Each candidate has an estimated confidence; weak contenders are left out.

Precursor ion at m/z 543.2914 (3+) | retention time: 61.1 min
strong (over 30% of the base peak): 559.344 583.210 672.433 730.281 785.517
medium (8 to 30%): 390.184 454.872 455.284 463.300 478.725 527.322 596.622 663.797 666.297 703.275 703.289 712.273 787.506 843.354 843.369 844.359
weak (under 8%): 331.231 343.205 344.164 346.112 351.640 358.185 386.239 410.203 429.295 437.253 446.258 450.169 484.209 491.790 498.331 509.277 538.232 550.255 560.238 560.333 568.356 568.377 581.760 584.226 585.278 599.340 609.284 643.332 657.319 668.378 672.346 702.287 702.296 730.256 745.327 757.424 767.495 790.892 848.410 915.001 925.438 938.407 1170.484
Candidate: AHGDSDFILLLDIAK
Estimated probability: 99%
Mass error: -5.7 ppm
Intensity explained: 53%
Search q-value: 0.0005
From protein: CheW-like domain-containing protein (NEF87_000979, A0ABY6HMF5)
Residues: 150-164
Organism: Candidatus Lokiarchaeum
Observed mass: 1626.852 Da
Stretches of unproven order: A1-D6, I13-K15
Annotation: y3 +IAK = 331.231; y4 +D = 446.258; y5 +L = 559.344; y6 +L = 672.433; y7 +L = 785.517; b6 = 583.210; b7 +F = 730.281; b8 +I = 843.369; b9^2 +L = 478.725; y7-H2O = 767.495; b5-H2O = 450.169; b7-H2O = 712.273; a7 = 702.287; internal LLLD = 455.284

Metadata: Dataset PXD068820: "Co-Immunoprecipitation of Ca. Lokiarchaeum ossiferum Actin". Organism: Candidatus Lokiarchaeum ossiferum. Conditions of this sample: material: formaldehyde-crosslinked cell lysate; treatment: IgG beads (control); extract: immunoprecipitation, on-bead digest. Proteins were digested with trypsin. The mass spectrometer was timsTOF HT.